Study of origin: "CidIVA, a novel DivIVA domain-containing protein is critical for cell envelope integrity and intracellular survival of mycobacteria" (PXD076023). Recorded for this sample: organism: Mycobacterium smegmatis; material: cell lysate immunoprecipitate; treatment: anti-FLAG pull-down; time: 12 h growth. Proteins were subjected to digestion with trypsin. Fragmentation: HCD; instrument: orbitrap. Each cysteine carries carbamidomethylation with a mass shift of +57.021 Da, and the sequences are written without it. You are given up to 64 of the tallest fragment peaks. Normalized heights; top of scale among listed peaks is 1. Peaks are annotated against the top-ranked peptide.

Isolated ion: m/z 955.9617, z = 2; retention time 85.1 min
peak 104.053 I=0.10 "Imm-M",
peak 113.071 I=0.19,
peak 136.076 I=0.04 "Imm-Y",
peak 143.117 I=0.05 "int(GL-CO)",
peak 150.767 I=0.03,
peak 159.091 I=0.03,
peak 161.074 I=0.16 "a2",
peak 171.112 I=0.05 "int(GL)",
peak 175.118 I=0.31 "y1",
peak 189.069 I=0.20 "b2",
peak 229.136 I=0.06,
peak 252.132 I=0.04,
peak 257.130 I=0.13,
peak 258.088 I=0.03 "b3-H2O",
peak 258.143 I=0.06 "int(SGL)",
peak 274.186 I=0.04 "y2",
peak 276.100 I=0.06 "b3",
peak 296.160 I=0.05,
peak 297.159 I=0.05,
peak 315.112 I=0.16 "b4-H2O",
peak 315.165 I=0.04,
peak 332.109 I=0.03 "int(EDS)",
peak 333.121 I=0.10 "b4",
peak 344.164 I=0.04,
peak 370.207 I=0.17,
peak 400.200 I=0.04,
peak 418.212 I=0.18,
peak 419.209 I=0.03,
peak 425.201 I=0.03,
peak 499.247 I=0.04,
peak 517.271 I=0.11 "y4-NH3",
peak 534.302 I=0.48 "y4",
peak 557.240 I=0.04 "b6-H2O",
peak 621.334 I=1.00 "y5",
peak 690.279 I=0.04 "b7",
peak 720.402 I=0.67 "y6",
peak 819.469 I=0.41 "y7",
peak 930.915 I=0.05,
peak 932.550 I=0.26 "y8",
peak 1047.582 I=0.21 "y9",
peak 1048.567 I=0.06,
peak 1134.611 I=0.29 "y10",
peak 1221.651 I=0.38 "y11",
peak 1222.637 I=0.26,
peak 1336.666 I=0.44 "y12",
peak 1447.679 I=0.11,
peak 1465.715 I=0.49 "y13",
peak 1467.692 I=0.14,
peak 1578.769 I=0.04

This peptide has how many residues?
The peptide has 18 residues.

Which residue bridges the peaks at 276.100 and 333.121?
The residue mass of glycine (G) is 57.021, which matches the gap of 57.021.

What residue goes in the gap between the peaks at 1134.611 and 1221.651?
A gap of 87.040 fits serine (S), residue mass 87.032.

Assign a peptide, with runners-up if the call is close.
GMSGLEDSSDLVVSPYVR [confident]

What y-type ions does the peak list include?
y1, y2, y4, y5, y6, y7, y8, y9, y10, y11, y12 and y13.

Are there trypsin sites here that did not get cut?
No site was missed.

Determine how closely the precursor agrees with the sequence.
Theoretical m/z 955.9618; mass error -0.2 ppm.